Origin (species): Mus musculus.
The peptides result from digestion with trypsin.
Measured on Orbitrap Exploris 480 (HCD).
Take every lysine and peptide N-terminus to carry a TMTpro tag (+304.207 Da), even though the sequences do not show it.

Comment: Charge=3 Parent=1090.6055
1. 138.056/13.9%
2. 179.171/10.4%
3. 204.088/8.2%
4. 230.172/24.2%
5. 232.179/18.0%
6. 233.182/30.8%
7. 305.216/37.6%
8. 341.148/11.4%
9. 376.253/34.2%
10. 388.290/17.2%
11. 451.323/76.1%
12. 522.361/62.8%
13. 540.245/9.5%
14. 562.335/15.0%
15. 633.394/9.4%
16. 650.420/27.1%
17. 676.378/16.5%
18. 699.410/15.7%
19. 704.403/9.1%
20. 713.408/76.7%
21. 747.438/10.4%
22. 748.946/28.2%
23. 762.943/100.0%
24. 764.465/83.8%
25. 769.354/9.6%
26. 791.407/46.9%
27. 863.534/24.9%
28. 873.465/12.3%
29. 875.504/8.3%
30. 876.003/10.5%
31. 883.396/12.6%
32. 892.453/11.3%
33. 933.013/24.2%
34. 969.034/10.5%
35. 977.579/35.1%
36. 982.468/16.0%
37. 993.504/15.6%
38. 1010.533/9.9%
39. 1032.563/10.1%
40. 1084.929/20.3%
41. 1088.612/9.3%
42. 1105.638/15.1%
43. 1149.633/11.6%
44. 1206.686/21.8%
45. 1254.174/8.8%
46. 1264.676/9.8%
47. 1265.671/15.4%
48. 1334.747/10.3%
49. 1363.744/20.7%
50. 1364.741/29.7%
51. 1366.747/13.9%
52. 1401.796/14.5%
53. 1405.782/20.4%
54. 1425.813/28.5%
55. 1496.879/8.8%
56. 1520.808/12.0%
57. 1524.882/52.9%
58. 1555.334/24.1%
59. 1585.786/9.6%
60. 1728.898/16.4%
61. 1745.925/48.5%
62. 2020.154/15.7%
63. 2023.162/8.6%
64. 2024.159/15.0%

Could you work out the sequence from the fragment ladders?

Precursor (3+) at m/z 1090.6055: neutral mass 3268.795 Da.

y ladder, read from the C-terminal end, beginning with water plus a proton (19.018):
y1 451.323: +432.305 = K(+304.21)
y2 522.361: +71.038 = A
y3 650.420: +128.059 = Q
y4 764.465: +114.045 = N
y5 863.534: +99.069 = V
y6 977.579: +114.045 = N
y7 1105.638: +128.059 = Q
y8 1206.686: +101.048 = T
y9 1334.747: +128.061 = Q
y10 1405.782: +71.035 = A
y11 1520.808: +115.026 = D
y? 1745.925: +225.117 = a gap (could be P + Q, in either order)
Going from the last y ion to the whole peptide (MH+): 1523.88 = a gap that this step does not resolve

Series: b; read from: N-terminus; start: a proton (1.007):
b1 376.253: +375.246 = A with the terminal +304.21
b2 562.335: +186.082 = W
b3 676.378: +114.043 = N
b4 791.407: +115.029 = D
b5 892.453: +101.046 = T
b6 993.504: +101.051 = T
b7 1425.813: +432.309 = K(+304.21)
b8 1524.882: +99.069 = V

Together the steps give AWNDTTKV[225.117 Da]DAQTQNVNQAK, with each open stretch written as its mass.

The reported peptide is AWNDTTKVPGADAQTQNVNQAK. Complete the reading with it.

PGA weighs 225.111, for the gap of 225.117.
Total: 3268.762 Da calculated, 3268.795 Da from the precursor.

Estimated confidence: confident, 99%
Peak assignments:
tag ion	305.216
int(PGAD)	341.148
b1+	376.253
y1+	451.323
y2+	522.361
int(PGADAQ)	540.245
b2+	562.335
y3-NH3+	633.394
y3+	650.420
b3+	676.378
b7-H2O++	704.403
b7++	713.408
y4-NH3+	747.438
b8++	762.943
y4+	764.465
b4+	791.407
y5+	863.534
y14++	873.465
b11++	875.504
b11++ iso1	876.003
b5+	892.453
b12++	933.013
y6+	977.579
b6+	993.504
b14++	1032.563
parent-NH3+++	1084.929
y7-NH3+	1088.612
y7+	1105.638
y8+	1206.686
y9+	1334.747
y10+	1405.782
b7+	1425.813
a8+	1496.879
y11+	1520.808
b8+	1524.882
y14-NH3+	1728.898
y14+	1745.925